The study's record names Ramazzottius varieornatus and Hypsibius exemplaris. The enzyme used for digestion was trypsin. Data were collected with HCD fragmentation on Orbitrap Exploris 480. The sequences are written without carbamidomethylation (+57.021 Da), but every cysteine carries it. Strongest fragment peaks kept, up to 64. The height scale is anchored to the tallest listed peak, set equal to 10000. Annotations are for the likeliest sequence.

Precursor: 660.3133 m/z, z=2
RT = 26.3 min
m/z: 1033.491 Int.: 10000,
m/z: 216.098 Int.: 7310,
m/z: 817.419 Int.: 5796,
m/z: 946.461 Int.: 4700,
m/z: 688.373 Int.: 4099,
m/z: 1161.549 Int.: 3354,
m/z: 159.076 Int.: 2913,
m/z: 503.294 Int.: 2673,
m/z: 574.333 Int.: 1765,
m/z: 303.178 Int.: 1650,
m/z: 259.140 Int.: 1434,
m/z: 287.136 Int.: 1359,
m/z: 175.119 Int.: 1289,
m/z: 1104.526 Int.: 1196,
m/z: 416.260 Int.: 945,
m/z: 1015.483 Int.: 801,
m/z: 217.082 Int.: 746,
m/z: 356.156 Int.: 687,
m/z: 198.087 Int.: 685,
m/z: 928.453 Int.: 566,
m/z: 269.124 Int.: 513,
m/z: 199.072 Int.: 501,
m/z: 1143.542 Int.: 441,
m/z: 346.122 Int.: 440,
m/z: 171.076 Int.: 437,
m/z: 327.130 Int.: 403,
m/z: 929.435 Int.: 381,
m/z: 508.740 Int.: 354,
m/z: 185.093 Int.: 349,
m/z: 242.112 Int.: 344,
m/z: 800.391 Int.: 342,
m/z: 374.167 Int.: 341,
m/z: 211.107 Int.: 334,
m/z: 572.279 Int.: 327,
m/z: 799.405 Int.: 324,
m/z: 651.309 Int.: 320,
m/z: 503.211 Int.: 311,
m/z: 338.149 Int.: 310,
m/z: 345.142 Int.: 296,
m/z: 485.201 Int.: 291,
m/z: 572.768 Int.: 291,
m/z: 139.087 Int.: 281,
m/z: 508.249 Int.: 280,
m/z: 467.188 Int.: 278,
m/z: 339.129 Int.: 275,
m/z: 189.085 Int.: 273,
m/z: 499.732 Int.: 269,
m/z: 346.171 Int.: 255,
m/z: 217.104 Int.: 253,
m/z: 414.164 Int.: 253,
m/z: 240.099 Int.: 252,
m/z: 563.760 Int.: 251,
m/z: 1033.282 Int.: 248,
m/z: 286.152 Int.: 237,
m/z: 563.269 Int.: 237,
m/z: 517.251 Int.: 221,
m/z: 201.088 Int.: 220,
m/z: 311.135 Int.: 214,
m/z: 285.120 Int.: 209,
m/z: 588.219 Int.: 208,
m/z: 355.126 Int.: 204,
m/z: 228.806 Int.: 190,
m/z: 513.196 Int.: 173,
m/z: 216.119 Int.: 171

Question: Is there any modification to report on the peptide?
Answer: No, none.

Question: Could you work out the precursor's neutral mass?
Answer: 1318.612 Da, found by subtracting 1.00728 from the m/z and multiplying the difference by 2.

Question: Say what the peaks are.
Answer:
175.119	y1 +R
303.178	y2 +Q
416.260	y3 +I
503.294	y4 +S
574.333	y5 +A
688.373	y6 +N
817.419	y7 +E
946.461	y8 +E
1033.491	y9 +S
517.251	y9++
1104.526	y10 +A
1161.549	y11 +G
159.076	b2 +SA
216.098	b3 +G
287.136	b4 +A
374.167	b5 +S
503.211	b6 +E
286.152	y2-NH3
799.405	y7-H2O
800.391	y7-NH3
928.453	y8-H2O
929.435	y8-NH3
1015.483	y9-H2O
508.249	y9-H2O++
508.740	y9-NH3++
1143.542	y11-H2O
572.279	y11-H2O++
572.768	y11-NH3++
198.087	b3-H2O
269.124	b4-H2O
356.156	b5-H2O
485.201	b6-H2O
259.140	a4
346.171	a5
651.309	parent-H2O++
189.085	internal SE-CO
199.072	internal SE-H2O
217.082	internal SE
345.142	internal GASE
346.122	internal SEE
217.104	b3 isotope

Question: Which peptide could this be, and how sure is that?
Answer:
1. SAGASEENASIQR, secure

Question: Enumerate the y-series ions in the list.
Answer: y1, y2, y3, y4, y5, y6, y7, y8, y9, y10 and y11.

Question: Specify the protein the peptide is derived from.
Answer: UPAR/Ly6 domain-containing protein (RvY_17108-1, A0A1D1W1V6, Ramazzottius varieornatus), residues 573 to 585.